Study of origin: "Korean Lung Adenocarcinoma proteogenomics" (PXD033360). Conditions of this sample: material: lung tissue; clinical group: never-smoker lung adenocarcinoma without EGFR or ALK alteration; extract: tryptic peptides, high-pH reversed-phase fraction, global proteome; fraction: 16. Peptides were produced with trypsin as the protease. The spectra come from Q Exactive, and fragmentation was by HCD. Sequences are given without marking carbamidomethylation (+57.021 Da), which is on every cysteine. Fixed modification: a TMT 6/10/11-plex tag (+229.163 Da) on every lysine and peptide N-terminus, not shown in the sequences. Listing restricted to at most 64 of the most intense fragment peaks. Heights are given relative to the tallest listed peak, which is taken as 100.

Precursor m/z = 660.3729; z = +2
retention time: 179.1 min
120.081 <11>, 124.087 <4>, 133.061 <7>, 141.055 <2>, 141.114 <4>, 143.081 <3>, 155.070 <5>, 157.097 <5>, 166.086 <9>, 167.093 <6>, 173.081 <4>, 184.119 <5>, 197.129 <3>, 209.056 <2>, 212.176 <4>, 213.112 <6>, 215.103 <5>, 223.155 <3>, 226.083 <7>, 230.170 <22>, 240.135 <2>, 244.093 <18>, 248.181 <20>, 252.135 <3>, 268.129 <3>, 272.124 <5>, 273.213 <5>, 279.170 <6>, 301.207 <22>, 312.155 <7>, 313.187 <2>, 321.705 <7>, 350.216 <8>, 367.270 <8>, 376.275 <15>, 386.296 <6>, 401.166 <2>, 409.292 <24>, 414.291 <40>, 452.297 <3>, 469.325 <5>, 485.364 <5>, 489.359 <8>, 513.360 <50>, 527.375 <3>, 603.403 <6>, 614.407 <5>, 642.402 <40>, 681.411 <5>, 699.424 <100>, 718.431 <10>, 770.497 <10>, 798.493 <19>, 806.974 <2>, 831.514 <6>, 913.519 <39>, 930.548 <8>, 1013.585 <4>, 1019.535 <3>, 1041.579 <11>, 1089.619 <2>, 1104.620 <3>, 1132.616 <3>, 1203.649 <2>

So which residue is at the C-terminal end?
Phenylalanine [F].

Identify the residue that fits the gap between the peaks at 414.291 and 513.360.
The gap amounts to 99.069; the matching residue is valine (V) at residue mass 99.068.

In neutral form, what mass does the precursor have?
By the relation M = (m/z − 1.00728) × 2, M is 1318.731 Da.

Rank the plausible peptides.
ALVEGVDQLF
Conf.: 99%

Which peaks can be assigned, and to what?
b5+ 699.42
b3+ 513.36
b4+ 642.40
b2+ 414.29
b7+ 913.52
b1+ 301.21
cleaved tag 230.17
b6+ 798.49
int. DQ 244.09
b8+ 1041.58
immonium F 120.08
a6+ 770.50
y1+ 166.09
y2+ 279.17
a2+ 386.30
int. GV 157.10
a3+ 485.36
a1+ 273.21
int. GVD 272.12
int. VD 215.10
a4+ 614.41
b5-H2O+ 681.41
a8+ 1013.59
y9+ 1019.54
int. EGVD 401.17

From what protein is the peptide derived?
Complement C5 (C5, P01031), residues 1441 to 1450.

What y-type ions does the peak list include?
y1, y2 and y9.